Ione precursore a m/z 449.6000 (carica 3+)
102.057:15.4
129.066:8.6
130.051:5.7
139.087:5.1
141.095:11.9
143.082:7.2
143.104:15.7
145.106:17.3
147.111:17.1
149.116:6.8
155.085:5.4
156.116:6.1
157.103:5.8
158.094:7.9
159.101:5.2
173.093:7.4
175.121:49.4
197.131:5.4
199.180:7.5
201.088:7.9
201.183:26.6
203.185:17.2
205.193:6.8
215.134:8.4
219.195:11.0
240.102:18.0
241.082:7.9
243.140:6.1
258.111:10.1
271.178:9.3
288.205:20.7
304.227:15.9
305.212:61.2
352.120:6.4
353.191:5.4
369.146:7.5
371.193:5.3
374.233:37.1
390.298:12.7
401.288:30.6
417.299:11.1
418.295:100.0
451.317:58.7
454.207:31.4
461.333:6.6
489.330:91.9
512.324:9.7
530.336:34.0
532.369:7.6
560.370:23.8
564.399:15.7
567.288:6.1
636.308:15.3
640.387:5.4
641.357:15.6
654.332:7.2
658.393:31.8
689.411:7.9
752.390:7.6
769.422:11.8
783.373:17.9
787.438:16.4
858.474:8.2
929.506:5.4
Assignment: [+304.2054]-LAAEQELIR (99%)
Modified residues: an iTRAQ 8-plex tag on the N-terminus; Molecular formula: C52[13C]7H103N16[15N]O18; Matched intensity: 57%; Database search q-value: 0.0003; Source protein: Plectin (PLEC, Q15149); Organism: Homo sapiens; Neutral mass: 1345.778 Da; Stretches of unproven order: none
Fragment matches:
102.057:15.4 <E immonium>
129.066:8.6 <n/a>
130.051:5.7 <n/a>
139.087:5.1 <n/a>
141.095:11.9 <n/a>
143.082:7.2 <internal-AA>
143.104:15.7 <n/a>
145.106:17.3 <n/a>
147.111:17.1 <n/a>
149.116:6.8 <n/a>
155.085:5.4 <n/a>
156.116:6.1 <n/a>
157.103:5.8 <n/a>
158.094:7.9 <y1-NH3>
159.101:5.2 <n/a>
173.093:7.4 <internal-AE-CO>
175.121:49.4 <y1>
197.131:5.4 <n/a>
199.180:7.5 <n/a>
201.088:7.9 <internal-AE>
201.183:26.6 <n/a>
203.185:17.2 <n/a>
205.193:6.8 <n/a>
215.134:8.4 <n/a>
219.195:11.0 <n/a>
240.102:18.0 <n/a>
241.082:7.9 <n/a>
243.140:6.1 <n/a>
258.111:10.1 <internal-EQ>
271.178:9.3 <y2-NH3>
288.205:20.7 <y2>
304.227:15.9 <n/a>
305.212:61.2 <intact tag>
352.120:6.4 <n/a>
353.191:5.4 <n/a>
369.146:7.5 <n/a>
371.193:5.3 <internal-QEL>
374.233:37.1 <n/a>
390.298:12.7 <a1>
401.288:30.6 <y3>
417.299:11.1 <n/a>
418.295:100.0 <b1>
451.317:58.7 <n/a>
454.207:31.4 <n/a>
461.333:6.6 <a2>
489.330:91.9 <b2>
512.324:9.7 <y4-H2O>
530.336:34.0 <y4>
532.369:7.6 <a3>
560.370:23.8 <b3>
564.399:15.7 <n/a>
567.288:6.1 <n/a>
636.308:15.3 <n/a>
640.387:5.4 <y5-H2O>
641.357:15.6 <y5-NH3>
654.332:7.2 <n/a>
658.393:31.8 <y5>
689.411:7.9 <b4>
752.390:7.6 <n/a>
769.422:11.8 <y6-H2O>
783.373:17.9 <n/a>
787.438:16.4 <y6>
858.474:8.2 <y7>
929.506:5.4 <y8>

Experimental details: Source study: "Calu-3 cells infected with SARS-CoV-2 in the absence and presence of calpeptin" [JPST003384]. The origin of the sample is Homo sapiens. The sample: strain: Calu-3; material: cells. Digestion of the proteins employed trypsin. The instrument was TripleTOF 5600.